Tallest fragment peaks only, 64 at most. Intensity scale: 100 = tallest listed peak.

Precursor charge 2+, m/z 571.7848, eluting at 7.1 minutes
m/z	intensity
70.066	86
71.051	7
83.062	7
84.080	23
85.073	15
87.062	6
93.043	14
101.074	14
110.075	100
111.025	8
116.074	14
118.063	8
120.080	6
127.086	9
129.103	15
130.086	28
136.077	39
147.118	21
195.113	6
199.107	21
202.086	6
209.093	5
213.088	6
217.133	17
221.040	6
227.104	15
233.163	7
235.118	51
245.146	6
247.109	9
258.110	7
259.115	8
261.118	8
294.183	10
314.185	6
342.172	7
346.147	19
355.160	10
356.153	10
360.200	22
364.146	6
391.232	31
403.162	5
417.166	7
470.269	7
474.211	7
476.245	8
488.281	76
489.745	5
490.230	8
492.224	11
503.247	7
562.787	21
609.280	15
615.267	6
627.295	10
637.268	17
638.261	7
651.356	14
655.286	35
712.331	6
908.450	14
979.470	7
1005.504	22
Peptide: HPEQYPPFK
Match probability: 99%
Molecular formula: C55H75N13O14 | Precursor mass error: -0.5 ppm | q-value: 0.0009 | Protein match: Uncharacterized protein LOC113218572 (LOC113218572, A0A7M7MQ95) | Neutral mass: 1141.555 Da
Peak annotations:
  110.075 a1
  70.066 immonium P
  488.281 y4
  235.118 b2
  136.077 immonium Y
  655.286 b5
  391.232 y3
  130.086 y1-NH3
  84.080 immonium K-NH3
  1005.504 y8
  147.118 y1
  199.107 internal PE-CO
  562.787 precursor-H2O++
  346.147 b3-H2O
  637.268 b5-H2O
  129.103 y1-H2O
  227.104 internal PE
  908.450 y7
  651.356 y5
  492.224 b4
  294.183 y2
  627.295 a5
  355.160 internal PEQ
  490.230 b8-NH3++
  503.247 y8++
  979.470 b8-NH3
  258.110 internal EQ
  470.269 y4-H2O
  638.261 b5-NH3
  474.211 b4-H2O
  712.331 internal PEQYPP
  120.080 immonium F
  195.113 internal PP
  489.745 b8-H2O++
  209.093 internal PE-H2O

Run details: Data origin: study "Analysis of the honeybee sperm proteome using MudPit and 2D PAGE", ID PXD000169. The sample was taken from Apis mellifera. Recorded for this sample: material: sperm; time: adult male, 2-3 weeks after emergence; method: MudPIT, strong cation exchange then C18, Agilent QTOF. Digestion was done with trypsin.